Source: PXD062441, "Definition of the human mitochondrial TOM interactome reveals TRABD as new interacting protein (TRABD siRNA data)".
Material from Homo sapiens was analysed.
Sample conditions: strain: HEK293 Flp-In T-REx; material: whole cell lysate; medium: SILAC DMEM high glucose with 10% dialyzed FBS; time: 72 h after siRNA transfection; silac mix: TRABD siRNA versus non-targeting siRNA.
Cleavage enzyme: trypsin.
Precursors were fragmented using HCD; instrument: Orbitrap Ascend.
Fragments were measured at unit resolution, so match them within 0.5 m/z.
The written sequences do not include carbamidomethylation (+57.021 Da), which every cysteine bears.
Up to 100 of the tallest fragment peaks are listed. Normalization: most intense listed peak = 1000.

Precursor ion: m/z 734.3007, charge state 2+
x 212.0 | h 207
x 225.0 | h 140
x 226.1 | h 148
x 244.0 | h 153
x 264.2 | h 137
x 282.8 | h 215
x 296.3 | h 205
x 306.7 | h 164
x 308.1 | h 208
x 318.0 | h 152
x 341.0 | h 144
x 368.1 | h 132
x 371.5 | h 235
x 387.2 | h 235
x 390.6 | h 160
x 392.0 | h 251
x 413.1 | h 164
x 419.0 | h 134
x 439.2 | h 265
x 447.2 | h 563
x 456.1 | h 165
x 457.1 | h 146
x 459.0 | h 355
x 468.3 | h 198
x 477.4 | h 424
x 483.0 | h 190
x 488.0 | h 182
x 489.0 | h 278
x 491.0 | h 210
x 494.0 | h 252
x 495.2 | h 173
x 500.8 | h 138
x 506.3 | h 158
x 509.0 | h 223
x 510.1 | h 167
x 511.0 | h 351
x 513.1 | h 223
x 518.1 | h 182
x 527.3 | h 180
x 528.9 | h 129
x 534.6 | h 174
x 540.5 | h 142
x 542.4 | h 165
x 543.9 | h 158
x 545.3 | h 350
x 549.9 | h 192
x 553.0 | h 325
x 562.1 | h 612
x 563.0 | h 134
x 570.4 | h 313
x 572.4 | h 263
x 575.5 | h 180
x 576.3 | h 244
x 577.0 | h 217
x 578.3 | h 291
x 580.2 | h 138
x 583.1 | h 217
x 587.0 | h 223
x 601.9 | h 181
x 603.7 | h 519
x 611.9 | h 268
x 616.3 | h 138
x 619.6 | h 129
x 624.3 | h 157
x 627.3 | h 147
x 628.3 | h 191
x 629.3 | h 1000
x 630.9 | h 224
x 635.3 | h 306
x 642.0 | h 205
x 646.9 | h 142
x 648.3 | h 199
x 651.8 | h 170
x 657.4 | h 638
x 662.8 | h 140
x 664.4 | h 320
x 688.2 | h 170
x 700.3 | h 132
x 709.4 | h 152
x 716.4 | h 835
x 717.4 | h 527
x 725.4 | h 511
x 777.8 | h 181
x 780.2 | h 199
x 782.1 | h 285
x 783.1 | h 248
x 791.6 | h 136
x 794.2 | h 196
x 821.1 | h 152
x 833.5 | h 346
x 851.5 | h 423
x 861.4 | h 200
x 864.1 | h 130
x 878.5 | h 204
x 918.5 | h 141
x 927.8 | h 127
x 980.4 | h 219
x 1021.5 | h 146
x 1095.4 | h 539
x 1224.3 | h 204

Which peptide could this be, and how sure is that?
NEEDEGHSNSSPR(+10.01), 99%

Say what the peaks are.
226.1	b2-H2O
264.2	y2-H2O
456.1	y4
491.0	y9^2
570.4	y5
657.4	y6
725.4	precursor-H2O^2
794.2	y7 or b7-NH3
851.5	y8
980.4	y9
1095.4	y10